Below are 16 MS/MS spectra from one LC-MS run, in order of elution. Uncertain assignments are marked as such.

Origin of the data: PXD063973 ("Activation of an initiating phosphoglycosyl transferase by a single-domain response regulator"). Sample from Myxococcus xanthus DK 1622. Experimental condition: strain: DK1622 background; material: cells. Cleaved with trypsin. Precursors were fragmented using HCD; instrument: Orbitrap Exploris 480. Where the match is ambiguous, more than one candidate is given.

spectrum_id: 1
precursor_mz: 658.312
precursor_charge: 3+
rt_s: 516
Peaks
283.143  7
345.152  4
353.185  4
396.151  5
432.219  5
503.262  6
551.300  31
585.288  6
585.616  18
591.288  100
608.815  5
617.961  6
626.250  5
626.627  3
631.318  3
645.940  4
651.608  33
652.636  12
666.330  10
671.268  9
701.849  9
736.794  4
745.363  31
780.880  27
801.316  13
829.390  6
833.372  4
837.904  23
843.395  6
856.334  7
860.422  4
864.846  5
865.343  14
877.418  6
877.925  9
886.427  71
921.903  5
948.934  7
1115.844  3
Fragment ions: 283.143 y5++, 860.422 y8, 551.300 y10++, 608.815 y11++, 666.330 y12++, 701.849 y13++, 745.363 y14++, 780.880 y15++, 837.904 y16++, 886.427 y17++, 591.288 y17+++, 843.395 y8-NH3, 829.390 y16-NH3++, 877.418 y17-H2O++, 877.925 y17-NH3++, 396.151 b4-NH3, 652.636 p-NH3+++
Peptide: SNPNASADDVK(+14.02)SHAESTTK, probability 75%; or SNPNASADD(+14.02)VKSHAESTTK, probability 5%; or none of these, probability 20%
Too few site-determining ions to place the modification firmly.
Protein: Uncharacterized protein (MXAN_2455, Q1D9J7)

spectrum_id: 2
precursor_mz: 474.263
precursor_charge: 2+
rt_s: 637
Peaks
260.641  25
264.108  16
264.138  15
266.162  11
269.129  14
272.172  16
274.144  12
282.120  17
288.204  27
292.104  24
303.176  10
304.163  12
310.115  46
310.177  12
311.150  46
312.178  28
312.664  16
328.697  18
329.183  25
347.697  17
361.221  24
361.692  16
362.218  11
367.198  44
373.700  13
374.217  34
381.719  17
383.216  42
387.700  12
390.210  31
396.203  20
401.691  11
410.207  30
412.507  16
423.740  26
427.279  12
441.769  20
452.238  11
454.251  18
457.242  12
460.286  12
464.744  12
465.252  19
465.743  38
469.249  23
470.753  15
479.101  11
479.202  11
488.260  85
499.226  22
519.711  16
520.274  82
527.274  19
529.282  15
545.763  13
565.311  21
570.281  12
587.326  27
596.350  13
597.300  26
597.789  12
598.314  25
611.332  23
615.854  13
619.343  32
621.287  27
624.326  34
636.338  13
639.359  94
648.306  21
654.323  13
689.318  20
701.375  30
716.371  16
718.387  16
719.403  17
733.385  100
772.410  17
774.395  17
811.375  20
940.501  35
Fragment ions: 312.178 y2, 383.216 y3, 520.274 y4, 260.641 y4++, 619.343 y5, 310.177 y5++, 733.385 y6, 367.198 y6++, 423.740 y7++, 329.183 b3, 565.311 b5, 465.252 p-H2O++
Peptide: TLNVHAHR, probability 99%
Protein: diguanylate cyclase (MXAN_1525, Q1DC46)

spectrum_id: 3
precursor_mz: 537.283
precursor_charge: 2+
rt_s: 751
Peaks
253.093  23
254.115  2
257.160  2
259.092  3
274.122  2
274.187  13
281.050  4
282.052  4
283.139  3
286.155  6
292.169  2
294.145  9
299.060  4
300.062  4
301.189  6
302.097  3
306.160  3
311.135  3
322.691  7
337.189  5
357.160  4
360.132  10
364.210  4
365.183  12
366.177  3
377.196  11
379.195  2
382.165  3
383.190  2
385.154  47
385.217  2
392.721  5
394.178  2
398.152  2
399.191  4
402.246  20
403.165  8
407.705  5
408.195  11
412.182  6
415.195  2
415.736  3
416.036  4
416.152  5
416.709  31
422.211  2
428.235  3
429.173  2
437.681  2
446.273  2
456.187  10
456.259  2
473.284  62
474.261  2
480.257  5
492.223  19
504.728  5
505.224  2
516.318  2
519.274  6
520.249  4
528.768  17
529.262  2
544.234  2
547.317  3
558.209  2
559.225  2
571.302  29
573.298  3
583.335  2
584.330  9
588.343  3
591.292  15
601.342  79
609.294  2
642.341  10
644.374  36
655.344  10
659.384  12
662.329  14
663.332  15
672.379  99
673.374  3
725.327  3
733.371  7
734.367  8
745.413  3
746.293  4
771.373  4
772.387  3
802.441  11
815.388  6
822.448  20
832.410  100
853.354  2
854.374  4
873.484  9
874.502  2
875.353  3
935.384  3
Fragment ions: 446.273 y4, 547.317 y5, 644.374 y6, 322.691 y6++, 745.413 y7, 802.441 y8, 873.484 y9, 364.210 y7-H2O++, 392.721 y8-H2O++, 428.235 y9-H2O++, 254.115 b3-H2O, 311.135 b4-H2O, 412.182 b5-H2O, 528.768 p-NH3++
Peptide: EAAGTPTTGLR, probability 85%; or none of these, probability 15%
Protein: Nucleoside triphosphate pyrophosphohydrolase (MXAN_4741, Q1D370)

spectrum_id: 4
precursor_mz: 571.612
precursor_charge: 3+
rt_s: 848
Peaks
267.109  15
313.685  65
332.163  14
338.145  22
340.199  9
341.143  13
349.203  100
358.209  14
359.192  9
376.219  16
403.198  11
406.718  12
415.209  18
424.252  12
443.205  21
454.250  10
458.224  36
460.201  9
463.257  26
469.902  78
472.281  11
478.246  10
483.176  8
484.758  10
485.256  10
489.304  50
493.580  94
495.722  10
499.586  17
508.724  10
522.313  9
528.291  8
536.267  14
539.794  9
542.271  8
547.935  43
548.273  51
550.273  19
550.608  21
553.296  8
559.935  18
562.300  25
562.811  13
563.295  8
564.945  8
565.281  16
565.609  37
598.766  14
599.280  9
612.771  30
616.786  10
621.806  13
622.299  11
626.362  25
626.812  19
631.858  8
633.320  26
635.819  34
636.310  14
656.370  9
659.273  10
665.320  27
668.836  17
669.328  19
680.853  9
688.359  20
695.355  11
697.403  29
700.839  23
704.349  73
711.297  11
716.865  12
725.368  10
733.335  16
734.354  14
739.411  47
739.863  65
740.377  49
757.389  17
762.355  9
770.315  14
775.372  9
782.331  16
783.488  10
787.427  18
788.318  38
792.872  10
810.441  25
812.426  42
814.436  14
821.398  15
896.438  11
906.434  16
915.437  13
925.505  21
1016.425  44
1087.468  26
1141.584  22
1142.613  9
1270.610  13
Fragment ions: 376.219 y3, 489.304 y4, 626.362 y5, 313.685 y5++, 697.403 y6, 349.203 y6++, 812.426 y7, 406.718 y7++, 925.505 y8, 463.257 y8++, 1141.584 y10, 1270.610 y11, 635.819 y11++, 704.349 y12++, 469.902 y12+++, 739.863 y13++, 493.580 y13+++, 821.398 y14++, 547.935 y14+++, 443.205 b4, 659.273 b6, 788.318 b7, 1016.425 b9, 508.724 b9++, 1087.468 b10, 612.771 b11++, 733.335 b13++, 358.209 y3-H2O, 359.192 y3-NH3, 472.281 y4-NH3, 340.199 y6-H2O++, 454.250 y8-H2O++, 562.300 y10-H2O++, 626.812 y11-H2O++, 695.355 y12-H2O++, 770.315 b7-H2O, 415.209 a4, 565.609 p-H2O+++, 267.109 internal-HE, 338.145 internal-AHE, 548.273 y14+++ isotope
Peptide: AYAHESELDAHLQTK, probability 99%
Protein: NADH-quinone oxidoreductase subunit D (nuoD, Q1D8S7)

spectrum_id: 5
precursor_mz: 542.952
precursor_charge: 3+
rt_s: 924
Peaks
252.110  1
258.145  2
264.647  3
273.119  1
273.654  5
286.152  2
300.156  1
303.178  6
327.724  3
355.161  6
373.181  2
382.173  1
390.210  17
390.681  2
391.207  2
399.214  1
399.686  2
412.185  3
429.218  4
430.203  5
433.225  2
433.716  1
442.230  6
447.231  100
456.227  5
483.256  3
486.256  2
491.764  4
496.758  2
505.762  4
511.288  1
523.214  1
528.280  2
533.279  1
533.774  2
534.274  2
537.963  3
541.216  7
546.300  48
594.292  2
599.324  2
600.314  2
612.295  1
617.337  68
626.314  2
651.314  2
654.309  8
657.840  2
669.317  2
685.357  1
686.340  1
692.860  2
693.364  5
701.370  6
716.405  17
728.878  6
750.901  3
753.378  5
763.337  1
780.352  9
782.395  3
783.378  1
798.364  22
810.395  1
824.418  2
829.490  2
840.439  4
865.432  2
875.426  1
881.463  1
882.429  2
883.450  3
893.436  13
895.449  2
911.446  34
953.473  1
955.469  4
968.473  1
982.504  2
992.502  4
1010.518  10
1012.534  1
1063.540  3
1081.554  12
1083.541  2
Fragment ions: none made
Peptide: no reliable match

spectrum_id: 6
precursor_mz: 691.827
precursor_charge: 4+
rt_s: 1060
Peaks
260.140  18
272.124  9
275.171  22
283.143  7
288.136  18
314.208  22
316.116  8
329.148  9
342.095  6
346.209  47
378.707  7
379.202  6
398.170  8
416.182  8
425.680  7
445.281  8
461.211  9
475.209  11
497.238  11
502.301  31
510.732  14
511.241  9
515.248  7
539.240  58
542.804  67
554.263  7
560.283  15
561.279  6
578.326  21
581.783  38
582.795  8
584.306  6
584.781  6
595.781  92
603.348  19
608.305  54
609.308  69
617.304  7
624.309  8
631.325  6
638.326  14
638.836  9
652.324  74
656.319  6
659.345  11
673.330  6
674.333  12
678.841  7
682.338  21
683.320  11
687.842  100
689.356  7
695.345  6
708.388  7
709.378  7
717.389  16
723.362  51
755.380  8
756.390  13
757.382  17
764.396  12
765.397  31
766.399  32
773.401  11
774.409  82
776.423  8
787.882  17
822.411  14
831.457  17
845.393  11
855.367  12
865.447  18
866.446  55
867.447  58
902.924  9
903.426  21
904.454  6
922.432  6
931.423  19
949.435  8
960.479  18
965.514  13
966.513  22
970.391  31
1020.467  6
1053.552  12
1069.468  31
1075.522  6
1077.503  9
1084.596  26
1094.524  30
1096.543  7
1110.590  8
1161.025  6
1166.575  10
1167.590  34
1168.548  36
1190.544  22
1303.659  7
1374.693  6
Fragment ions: 275.171 y3, 346.209 y4, 445.281 y5, 502.301 y6, 603.348 y7, 717.389 y8, 774.409 y9, 960.479 y11, 1075.522 y12, 425.680 b9++, 475.209 b10++, 1020.467 b11, 510.732 b11++, 539.240 b12++, 1190.544 b13, 595.781 b13++, 1303.659 b14, 652.324 b14++, 1374.693 b15, 687.842 b15++, 723.362 b16++, 787.882 b17++, 845.393 b18++, 902.924 b19++, 931.423 b20++, 756.390 y9-H2O, 757.382 y9-NH3, 378.707 y9-H2O++, 379.202 y9-NH3++, 1096.543 y24-H2O++, 678.841 b15-H2O++, 922.432 b20-H2O++, 272.124 internal-AAE, 316.116 internal-AED
Peptide: GSGTDHGTHVAGIIAAEDN(+0.98)GEGNTGVAAGK, probability 65%; or GSGTDHGTHVAGIIAAEDNGEGNTGVAAGK via the M+1 peak, probability 25%
Either deamidation, or the instrument picked a heavier isotope.
Protein: Peptidase, S8A (Subtilisin) subfamily (MXAN_0653, Q1DEK2)

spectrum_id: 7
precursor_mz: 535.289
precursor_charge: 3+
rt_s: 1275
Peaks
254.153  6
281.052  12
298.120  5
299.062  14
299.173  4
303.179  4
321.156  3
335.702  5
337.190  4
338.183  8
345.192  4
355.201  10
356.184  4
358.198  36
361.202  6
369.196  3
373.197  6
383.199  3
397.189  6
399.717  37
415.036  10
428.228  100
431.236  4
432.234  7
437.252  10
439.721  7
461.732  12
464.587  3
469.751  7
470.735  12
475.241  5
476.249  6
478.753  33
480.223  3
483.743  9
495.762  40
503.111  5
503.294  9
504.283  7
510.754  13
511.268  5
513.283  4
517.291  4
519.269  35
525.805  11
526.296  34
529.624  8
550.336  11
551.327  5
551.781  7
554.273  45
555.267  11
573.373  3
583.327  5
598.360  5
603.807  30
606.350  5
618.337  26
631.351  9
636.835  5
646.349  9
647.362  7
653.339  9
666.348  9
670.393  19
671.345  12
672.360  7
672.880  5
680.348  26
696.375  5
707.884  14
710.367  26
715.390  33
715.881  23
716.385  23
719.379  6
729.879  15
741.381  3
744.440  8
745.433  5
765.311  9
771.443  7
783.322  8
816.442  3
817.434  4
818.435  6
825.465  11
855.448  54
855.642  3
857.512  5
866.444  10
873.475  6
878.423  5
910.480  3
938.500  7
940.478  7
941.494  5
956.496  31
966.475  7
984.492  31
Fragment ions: 303.179 y2, 503.294 y4, 631.351 y5, 744.440 y6, 857.512 y7, 672.360 y11++, 707.884 y12++, 606.350 y10-NH3++
Peptide: STADQDKILQSLQR via the M+1 peak, probability 55%; or none of these, probability 45%

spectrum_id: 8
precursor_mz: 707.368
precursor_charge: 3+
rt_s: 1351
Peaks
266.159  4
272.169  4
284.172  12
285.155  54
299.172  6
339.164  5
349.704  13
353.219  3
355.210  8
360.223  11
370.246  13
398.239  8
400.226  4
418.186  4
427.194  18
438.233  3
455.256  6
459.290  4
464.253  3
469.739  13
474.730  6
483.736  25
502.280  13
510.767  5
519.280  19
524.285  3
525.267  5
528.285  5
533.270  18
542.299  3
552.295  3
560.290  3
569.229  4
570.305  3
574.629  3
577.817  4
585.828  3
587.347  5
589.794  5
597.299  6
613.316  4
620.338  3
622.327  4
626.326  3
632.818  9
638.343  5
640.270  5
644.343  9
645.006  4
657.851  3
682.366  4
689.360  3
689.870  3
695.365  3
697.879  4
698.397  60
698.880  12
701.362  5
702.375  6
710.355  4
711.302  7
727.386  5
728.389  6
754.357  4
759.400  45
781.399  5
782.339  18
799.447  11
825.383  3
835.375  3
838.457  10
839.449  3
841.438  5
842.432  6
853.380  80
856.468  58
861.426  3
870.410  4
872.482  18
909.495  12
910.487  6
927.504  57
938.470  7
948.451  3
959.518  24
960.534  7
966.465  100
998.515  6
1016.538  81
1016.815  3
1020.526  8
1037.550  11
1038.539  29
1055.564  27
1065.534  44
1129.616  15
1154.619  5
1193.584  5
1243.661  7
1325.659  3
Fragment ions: 284.172 y2, 355.210 y3, 502.280 y4, 698.397 y6, 349.704 y6++, 799.447 y7, 400.226 y7++, 856.468 y8, 927.504 y9, 464.253 y9++, 1055.564 y10, 528.285 y10++, 577.817 y11++, 569.229 b5, 640.270 b6, 711.302 b7, 782.339 b8, 853.380 b9, 427.194 b9++, 966.465 b10, 483.736 b10++, 1065.534 b11, 533.270 b11++, 1193.584 b12, 597.299 b12++, 632.818 b13++, 266.159 y2-H2O, 838.457 y8-H2O, 839.449 y8-NH3, 909.495 y9-H2O, 910.487 y9-NH3, 1037.550 y10-H2O, 1038.539 y10-NH3, 519.280 y10-H2O++, 835.375 b9-H2O, 418.186 b9-H2O++, 948.451 b10-H2O, 474.730 b10-H2O++, 825.383 a9, 938.470 a10, 701.362 p-H2O+++, 285.155 internal-AAAA, 299.172 internal-VQA, 552.295 internal-PVFAH
Peptide: STQDHAAAALVQAGTPVFAHK, probability 99%
Protein: Adenosylhomocysteinase (ahcY, Q1CY84)

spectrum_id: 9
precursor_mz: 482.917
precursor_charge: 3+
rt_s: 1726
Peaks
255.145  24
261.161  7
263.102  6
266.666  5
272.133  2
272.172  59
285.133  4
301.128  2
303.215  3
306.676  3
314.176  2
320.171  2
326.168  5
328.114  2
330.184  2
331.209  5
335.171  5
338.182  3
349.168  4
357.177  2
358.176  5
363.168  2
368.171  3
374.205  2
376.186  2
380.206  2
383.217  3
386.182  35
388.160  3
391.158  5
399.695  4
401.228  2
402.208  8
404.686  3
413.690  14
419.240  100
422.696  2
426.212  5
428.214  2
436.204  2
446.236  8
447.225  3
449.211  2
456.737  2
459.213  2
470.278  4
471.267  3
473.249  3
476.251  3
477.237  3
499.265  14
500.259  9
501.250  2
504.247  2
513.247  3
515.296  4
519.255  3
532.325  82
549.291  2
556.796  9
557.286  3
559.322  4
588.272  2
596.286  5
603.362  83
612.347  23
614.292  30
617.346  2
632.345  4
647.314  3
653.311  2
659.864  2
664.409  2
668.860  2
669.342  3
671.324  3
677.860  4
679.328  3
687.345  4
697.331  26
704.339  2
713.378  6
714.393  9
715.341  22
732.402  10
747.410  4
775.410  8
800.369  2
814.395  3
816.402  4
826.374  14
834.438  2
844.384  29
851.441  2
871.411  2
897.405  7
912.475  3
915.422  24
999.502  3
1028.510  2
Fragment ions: 272.172 y2, 419.240 y3, 532.325 y4, 266.666 y4++, 603.362 y5, 732.402 y6, 386.182 b3, 499.265 b4, 614.292 b5, 715.341 b6, 358.176 b6++, 844.384 b7, 422.696 b7++, 915.422 b8, 1028.510 b9, 255.145 y2-NH3, 401.228 y3-H2O, 515.296 y4-NH3, 714.393 y6-H2O, 368.171 b3-H2O, 596.286 b5-H2O, 697.331 b6-H2O, 349.168 b6-H2O++, 826.374 b7-H2O, 413.690 b7-H2O++, 897.405 b8-H2O, 449.211 b8-H2O++, 687.345 a6, 477.237 p-NH3+++, 261.161 internal-FL, 285.133 internal-HF, 376.186 internal-FLD, 513.247 internal-HFLD
Peptide: THFLDTEALFPR, probability 99%
Protein: RNA polymerase sigma-70 factor, ECF subfamily (MXAN_6058, Q1CZI0)

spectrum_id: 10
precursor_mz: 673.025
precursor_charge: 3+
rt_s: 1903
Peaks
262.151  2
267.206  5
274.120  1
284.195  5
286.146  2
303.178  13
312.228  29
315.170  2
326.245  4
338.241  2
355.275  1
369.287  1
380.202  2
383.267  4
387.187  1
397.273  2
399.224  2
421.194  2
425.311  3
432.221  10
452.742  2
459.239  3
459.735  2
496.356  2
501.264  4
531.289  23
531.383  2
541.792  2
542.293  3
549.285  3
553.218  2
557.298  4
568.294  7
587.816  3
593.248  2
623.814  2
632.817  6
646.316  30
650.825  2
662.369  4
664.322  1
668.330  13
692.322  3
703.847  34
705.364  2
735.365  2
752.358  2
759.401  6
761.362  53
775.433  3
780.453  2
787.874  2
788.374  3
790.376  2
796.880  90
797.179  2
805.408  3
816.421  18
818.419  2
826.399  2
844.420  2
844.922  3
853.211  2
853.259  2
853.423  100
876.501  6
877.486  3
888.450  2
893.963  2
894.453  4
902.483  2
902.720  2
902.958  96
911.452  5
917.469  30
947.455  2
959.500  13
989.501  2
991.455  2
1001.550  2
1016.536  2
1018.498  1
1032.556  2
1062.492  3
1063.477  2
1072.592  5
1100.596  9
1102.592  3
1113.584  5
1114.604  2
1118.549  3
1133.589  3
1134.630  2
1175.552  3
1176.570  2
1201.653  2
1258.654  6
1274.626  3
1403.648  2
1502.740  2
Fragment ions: 303.178 y3, 432.221 y4, 531.289 y5, 646.316 y6, 759.401 y7, 380.202 y7++, 816.421 y8, 917.469 y9, 459.239 y9++, 1016.536 y10, 1113.584 y11, 557.298 y11++, 632.817 y12++, 668.330 y13++, 703.847 y14++, 761.362 y15++, 796.880 y16++, 853.423 y17++, 902.958 y18++, 959.500 y19++, 312.228 b3, 425.311 b4, 1100.596 b11, 1201.653 b12, 1258.654 b13, 752.358 y15-H2O++, 787.874 y16-H2O++, 788.374 y16-NH3++, 844.420 y17-H2O++, 284.195 internal-VLA, 326.245 internal-LVL, 387.187 internal-TGID, 399.224 internal-VLAD, 844.922 y17-H2O++ isotope
Peptide: VLVLADAAEPVTGIDVEGAR and a sodium ion in place of a proton (+21.982 Da), position not fixed by the fragments, probability 90%
Protein: ATP synthase epsilon chain (atpC, Q1CX38)

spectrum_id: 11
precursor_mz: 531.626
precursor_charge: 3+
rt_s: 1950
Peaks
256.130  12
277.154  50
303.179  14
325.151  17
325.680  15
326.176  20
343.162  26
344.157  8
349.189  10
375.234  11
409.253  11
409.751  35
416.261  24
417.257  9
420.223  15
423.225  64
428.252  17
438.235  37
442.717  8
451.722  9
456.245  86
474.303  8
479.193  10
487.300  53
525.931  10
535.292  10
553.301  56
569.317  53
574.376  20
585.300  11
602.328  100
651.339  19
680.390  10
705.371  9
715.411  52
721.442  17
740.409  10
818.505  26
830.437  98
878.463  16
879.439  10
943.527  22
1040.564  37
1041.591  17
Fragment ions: 303.179 y2, 416.261 y3, 487.300 y4, 602.328 y5, 715.411 y6, 830.437 y7, 943.527 y8, 1040.564 y9, 569.317 y10++, 256.130 b3, 343.162 b4, 456.245 b5, 553.301 b6, 878.463 b9, 585.300 y5-NH3, 325.151 b4-H2O, 438.235 b5-H2O, 535.292 b6-H2O, 428.252 a5, 423.225 internal-PPLD, 651.339 internal-PPLDLD
Peptide: PSASLPPLDLDALQR, probability 99%
Protein: Pyruvate carboxylase (pyc, Q1D5L2)

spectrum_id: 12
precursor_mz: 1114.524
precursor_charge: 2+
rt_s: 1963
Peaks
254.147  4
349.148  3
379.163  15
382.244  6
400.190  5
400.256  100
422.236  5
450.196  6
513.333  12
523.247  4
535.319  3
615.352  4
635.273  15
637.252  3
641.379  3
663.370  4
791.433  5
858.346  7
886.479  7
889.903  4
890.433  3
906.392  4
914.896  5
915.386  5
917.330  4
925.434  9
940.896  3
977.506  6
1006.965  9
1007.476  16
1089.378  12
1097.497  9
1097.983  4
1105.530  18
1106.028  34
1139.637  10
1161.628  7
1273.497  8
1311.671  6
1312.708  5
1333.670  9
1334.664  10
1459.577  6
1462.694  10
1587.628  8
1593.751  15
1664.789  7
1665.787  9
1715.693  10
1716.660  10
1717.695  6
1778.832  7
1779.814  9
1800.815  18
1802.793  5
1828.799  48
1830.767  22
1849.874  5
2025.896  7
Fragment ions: 400.256 y4, 513.333 y5, 1139.637 y10, 1311.671 y12, 1462.694 y13, 1593.751 y14, 1664.789 y15, 1778.832 y16, 889.903 y16++, 1849.874 y17, 925.434 y17++, 1006.965 y18++, 379.163 b3, 450.196 b4, 635.273 b6, 917.330 b8, 1089.378 b10, 1273.497 b12, 1459.577 b13, 1587.628 b14, 1715.693 b15, 1828.799 b16, 382.244 y4-H2O, 254.147 internal-PVG, 349.148 internal-YAN, 1665.787 y15 isotope
Peptide: SQYANAMEGDALWQQLPVGK with a sodium ion in place of a proton (+21.982 Da); the site is not settled, probability 90%
Protein: Aconitate hydratase (acnA, Q1DCK3)

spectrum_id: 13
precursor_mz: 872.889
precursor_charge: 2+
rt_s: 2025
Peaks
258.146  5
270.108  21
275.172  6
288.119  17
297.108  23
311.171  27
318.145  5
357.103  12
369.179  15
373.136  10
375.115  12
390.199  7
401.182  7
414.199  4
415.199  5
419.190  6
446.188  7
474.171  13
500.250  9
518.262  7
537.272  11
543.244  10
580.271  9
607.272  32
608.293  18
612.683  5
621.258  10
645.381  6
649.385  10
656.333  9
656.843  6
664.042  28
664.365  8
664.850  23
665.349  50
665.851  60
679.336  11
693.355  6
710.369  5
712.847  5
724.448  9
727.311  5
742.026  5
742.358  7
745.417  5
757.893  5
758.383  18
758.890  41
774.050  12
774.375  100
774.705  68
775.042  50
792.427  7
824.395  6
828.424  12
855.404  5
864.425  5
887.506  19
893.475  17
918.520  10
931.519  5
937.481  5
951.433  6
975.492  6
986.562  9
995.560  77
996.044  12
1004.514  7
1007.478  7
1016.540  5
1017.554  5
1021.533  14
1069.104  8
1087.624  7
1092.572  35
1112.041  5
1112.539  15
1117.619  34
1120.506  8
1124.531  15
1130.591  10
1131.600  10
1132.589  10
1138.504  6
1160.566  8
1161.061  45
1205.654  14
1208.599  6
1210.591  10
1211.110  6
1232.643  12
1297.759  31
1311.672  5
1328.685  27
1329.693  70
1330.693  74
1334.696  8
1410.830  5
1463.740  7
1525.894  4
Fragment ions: 297.108 y2, 607.272 y5, 1124.531 y10, 375.115 b4, 621.258 b6, 1138.504 b11, 357.103 b4-H2O
Peptide: DDSGVFPGYTVPNVYD, probability 40%; or none of these, probability 60%

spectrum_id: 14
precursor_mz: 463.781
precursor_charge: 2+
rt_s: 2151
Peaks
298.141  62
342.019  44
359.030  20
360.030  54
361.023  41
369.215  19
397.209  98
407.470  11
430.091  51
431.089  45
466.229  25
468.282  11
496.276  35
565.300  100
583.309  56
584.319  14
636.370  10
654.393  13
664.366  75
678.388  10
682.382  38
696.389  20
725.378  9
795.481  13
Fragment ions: 397.209 b4, 496.276 b5, 583.309 b6, 682.382 b7, 565.300 b6-H2O, 664.366 b7-H2O, 369.215 a4, 468.282 a5, 298.141 internal-PEA
Peptide: VPEAVSVLL, probability 95%
Protein: Conserved domain protein (MXAN_3291, Q1D783)

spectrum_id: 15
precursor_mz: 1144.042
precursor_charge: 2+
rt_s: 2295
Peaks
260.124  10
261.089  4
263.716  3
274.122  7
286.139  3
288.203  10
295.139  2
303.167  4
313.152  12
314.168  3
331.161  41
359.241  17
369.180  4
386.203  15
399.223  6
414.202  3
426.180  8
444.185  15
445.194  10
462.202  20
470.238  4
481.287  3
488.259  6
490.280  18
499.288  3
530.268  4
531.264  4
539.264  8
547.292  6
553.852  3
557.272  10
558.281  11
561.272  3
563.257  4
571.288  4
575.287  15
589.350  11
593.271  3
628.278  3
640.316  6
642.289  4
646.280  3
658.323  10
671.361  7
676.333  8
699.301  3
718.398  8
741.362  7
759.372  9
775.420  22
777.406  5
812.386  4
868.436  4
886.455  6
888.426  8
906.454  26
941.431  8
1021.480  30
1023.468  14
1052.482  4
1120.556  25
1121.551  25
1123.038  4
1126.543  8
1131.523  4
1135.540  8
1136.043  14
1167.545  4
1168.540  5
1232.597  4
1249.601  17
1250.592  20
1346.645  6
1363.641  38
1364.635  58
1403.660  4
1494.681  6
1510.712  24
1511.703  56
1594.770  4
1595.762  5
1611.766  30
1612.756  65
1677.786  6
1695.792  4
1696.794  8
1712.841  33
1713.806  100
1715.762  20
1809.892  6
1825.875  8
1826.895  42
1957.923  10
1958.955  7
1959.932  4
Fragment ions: 288.203 y2, 359.241 y3, 490.280 y4, 589.350 y5, 718.398 y6, 775.420 y7, 906.454 y8, 1021.480 y9, 1120.556 y10, 1249.601 y11, 1363.641 y12, 1510.712 y13, 1611.766 y14, 1825.875 y16, 260.124 b3, 331.161 b4, 462.202 b5, 575.287 b6, 676.333 b7, 1167.545 b11, 1695.792 y15-NH3, 313.152 b4-H2O, 444.185 b5-H2O, 557.272 b6-H2O, 658.323 b7-H2O, 759.372 b8-H2O, 1494.681 b14-H2O, 303.167 a4, 547.292 a6, 1135.540 p-NH3++, 274.122 internal-AAM, 286.139 internal-GEV, 1121.551 y10 isotope, 1136.043 p-NH3++ isotope, 1168.540 b11 isotope, 1364.635 y12 isotope, 1696.794 y15-NH3 isotope
Peptide: STAAMLTTFNEVDMGEVMALR, probability 99%
Protein: Dihydrolipoyllysine-residue succinyltransferase component of 2-oxoglutarate dehydrogenase complex (sucB, Q1CZK2)

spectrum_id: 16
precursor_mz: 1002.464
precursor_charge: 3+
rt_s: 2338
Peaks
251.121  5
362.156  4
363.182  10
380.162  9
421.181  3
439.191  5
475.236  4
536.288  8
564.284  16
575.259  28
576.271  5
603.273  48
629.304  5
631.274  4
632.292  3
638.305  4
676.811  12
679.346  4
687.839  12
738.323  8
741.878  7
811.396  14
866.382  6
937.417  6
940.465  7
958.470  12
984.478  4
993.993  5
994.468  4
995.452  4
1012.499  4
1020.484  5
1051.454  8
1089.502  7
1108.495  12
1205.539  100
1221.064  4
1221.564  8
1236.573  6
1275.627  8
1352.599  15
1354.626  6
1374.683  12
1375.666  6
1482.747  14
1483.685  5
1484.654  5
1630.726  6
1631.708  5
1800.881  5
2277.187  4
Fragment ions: 363.182 y3, 575.259 y5, 738.323 y6, 866.382 y7, 937.417 y8, 1051.454 y10, 1108.495 y11, 1205.539 y12, 603.273 y12++, 1352.599 y13, 676.811 y13++, 1630.726 y15, 1221.064 y24++, 380.162 b3, 564.284 b5, 1020.484 b10, 1275.627 b13, 1374.683 b14, 1354.626 y27-H2O++, 362.156 b3-H2O, 475.236 b4-H2O, 251.121 a2, 536.288 a5, 1221.564 y24++ isotope
Peptide: MFTLAPGNSTPSAVFMFPGGGAQYPDMGR via the M+1 peak, probability 99%
Protein: Polyketide synthase type I (MXAN_3620, Q1D6B6)